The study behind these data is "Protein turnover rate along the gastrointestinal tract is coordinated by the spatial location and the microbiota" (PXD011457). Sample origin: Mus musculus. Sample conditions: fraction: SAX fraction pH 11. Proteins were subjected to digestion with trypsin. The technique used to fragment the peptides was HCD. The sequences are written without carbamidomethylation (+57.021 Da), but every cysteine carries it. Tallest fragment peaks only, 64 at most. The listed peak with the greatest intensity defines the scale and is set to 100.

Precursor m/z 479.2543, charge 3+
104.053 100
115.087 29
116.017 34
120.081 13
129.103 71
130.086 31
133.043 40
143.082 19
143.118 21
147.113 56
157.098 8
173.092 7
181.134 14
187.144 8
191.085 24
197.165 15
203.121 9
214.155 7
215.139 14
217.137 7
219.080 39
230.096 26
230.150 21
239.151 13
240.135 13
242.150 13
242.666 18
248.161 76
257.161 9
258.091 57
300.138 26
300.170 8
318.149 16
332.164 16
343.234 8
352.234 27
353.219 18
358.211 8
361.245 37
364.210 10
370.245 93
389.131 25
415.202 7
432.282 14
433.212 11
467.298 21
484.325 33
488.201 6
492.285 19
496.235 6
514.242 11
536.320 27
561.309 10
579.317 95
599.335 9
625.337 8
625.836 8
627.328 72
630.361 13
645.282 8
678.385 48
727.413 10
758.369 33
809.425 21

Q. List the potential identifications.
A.
- KQIPCMVSMLTK	near certain

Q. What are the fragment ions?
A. [(147.113, "y1"), (248.161, "y2"), (361.245, "y3"), (492.285, "y4"), (579.317, "y5"), (678.385, "y6"), (809.425, "y7"), (257.161, "b2"), (370.245, "b3"), (467.298, "b4"), (627.328, "b5"), (758.369, "b6"), (129.103, "y1-18"), (130.086, "y1-17"), (230.150, "y2-18"), (343.234, "y3-18"), (561.309, "y5-18"), (239.151, "b2-18"), (240.135, "b2-17"), (120.081, "b2-18^2"), (352.234, "b3-18"), (353.219, "b3-17"), (599.335, "a5"), (187.144, "int. LT-28"), (191.085, "int. SM-28"), (214.155, "int. QI-28"), (215.139, "int. LT"), (219.080, "int. SM"), (230.096, "int. PC-28"), (242.150, "int. QI"), (258.091, "int. PC"), (300.138, "int. MVS-18"), (318.149, "int. MVS"), (332.164, "int. SML"), (389.131, "int. PCM"), (433.212, "int. SMLT"), (488.201, "int. PCMV"), (104.053, "imm(M)"), (133.043, "imm(C(cam))")]

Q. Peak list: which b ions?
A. b2, b3, b4, b5 and b6.

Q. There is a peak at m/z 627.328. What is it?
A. m/z 627.328 is labelled b5, which refers to the first 5 residues (KQIPC), charge 1+.

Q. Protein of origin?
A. Caspase-7 (Casp7, P97864), residues 286 to 297.

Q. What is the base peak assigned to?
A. The ion imm(M) accounts for m/z 104.053: the immonium ion of methionine.